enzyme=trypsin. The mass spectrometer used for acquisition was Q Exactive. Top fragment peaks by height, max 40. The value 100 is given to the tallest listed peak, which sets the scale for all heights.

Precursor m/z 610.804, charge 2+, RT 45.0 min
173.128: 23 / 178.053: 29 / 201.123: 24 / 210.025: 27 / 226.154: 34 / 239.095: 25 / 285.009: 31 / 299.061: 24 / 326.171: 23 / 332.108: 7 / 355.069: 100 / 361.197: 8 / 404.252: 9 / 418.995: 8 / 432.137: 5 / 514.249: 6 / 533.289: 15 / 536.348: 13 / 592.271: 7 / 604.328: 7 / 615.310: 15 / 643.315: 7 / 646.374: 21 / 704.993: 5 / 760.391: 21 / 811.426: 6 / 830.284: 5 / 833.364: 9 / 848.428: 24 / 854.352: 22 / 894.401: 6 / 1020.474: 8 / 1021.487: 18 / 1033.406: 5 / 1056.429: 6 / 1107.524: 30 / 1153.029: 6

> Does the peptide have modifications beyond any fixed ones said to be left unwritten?
Yes. Modification entry: deamidation on N6.

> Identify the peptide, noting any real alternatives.
ISGDSN[Deamidated]LEGTVK (95%)

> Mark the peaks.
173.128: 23 a2 / 178.053: 29 ? / 201.123: 24 b2 / 210.025: 27 ? / 226.154: 34 ? / 239.095: 25 ? / 285.009: 31 ? / 299.061: 24 ? / 326.171: 23 ? / 332.108: 7 ? / 355.069: 100 ? / 361.197: 8 ? / 404.252: 9 y4 / 418.995: 8 ? / 432.137: 5 ? / 514.249: 6 ? / 533.289: 15 y5 / 536.348: 13 ? / 592.271: 7 ? / 604.328: 7 ? / 615.310: 15 ? / 643.315: 7 ? / 646.374: 21 y6 / 704.993: 5 ? / 760.391: 21 ? / 811.426: 6 ? / 830.284: 5 ? / 833.364: 9 ? / 848.428: 24 y8 / 854.352: 22 ? / 894.401: 6 ? / 1020.474: 8 y10 / 1021.487: 18 ? / 1033.406: 5 ? / 1056.429: 6 ? / 1107.524: 30 y11 / 1153.029: 6 ?

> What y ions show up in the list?
y4, y5, y6, y8, y10 and y11.

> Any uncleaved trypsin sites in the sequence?
No site was missed.